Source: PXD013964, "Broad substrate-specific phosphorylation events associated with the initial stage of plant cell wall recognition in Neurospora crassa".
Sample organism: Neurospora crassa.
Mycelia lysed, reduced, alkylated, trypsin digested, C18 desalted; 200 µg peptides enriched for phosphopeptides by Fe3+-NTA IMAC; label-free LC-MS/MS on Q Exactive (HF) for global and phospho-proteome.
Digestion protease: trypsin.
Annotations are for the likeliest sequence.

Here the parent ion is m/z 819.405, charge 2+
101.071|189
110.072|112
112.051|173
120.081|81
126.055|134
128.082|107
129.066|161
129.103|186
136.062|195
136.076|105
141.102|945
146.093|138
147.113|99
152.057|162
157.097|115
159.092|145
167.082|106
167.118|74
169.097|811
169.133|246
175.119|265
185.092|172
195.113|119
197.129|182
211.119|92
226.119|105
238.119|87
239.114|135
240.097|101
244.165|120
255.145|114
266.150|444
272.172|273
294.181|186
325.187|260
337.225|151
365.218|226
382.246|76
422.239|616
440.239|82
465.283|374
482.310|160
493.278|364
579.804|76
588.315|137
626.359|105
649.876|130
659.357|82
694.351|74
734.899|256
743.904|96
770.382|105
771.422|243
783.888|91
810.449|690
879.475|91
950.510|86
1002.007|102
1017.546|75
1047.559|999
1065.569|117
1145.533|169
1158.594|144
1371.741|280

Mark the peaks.
  101.071 Q immonium
  141.102 a2
  157.097 int PS-CO
  167.082 int PS-H2O
  167.118 int PP-CO
  169.097 b2
  169.133 int PV-CO
  175.119 y1
  185.092 int PS
  195.113 int PP
  197.129 int PV
  226.119 int QP
  255.145 y2-NH3
  266.150 b3
  272.172 y2
  294.181 int PPV
  325.187 int PVQ
  337.225 a4
  365.218 b4
  422.239 int PPVQ
  440.239 y9-H3PO4^2
  465.283 y4-NH3
  482.310 y4
  493.278 b5
  588.315 y12-H3PO4^2
  626.359 y6
  734.899 y15-H3PO4^2
  783.888 y15^2
  810.449 y8
  879.475 y9-H3PO4
  950.510 y10-H3PO4
  1047.559 y11-H3PO4
  1145.533 y11
  1371.741 y14-H3PO4

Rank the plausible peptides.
{"APPVQPAS(+79.97)PSGSPLPR": "secure, 99%"}